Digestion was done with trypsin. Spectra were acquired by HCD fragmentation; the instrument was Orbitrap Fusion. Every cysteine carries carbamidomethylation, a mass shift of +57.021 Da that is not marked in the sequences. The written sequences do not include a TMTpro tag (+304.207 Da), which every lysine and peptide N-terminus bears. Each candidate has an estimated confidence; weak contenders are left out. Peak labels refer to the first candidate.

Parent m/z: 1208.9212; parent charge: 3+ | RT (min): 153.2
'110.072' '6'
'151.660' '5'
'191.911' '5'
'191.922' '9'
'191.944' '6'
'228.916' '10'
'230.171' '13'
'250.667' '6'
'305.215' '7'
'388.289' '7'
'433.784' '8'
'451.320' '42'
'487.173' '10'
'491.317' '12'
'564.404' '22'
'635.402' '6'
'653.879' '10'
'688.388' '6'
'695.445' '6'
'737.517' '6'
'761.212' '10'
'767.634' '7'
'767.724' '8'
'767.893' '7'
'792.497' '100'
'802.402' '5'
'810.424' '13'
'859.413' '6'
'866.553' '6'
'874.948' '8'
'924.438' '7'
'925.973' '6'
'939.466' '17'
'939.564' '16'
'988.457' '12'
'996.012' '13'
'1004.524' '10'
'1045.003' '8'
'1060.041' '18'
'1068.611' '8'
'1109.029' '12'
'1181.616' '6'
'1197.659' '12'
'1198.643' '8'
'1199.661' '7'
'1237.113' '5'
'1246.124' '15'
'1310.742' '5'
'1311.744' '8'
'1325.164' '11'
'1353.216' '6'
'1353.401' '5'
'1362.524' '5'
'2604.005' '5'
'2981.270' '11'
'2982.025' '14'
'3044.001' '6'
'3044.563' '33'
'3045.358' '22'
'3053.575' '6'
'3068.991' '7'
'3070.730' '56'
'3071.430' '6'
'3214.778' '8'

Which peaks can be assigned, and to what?
- y1, 451.320
- y2, 564.404
- y3, 695.445
- y4, 792.497
- y5, 939.564
- y6, 1068.611
- y7, 1197.659
- y8, 1310.742
- b1, 737.517
- b2, 866.553
- b2(2+), 433.784
- b6-98(2+), 653.879
- b9-98(2+), 859.413
- b11-98(2+), 988.457
- b12-98(2+), 1045.003
- b13-98(2+), 1109.029
- whole tag, 305.215

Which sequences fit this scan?
KELS(ph)EES(ph)EDEELQLEEFPMLK
Estimated confidence: 0.99

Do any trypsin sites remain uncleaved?
Yes; the enzyme missed 1, after K1.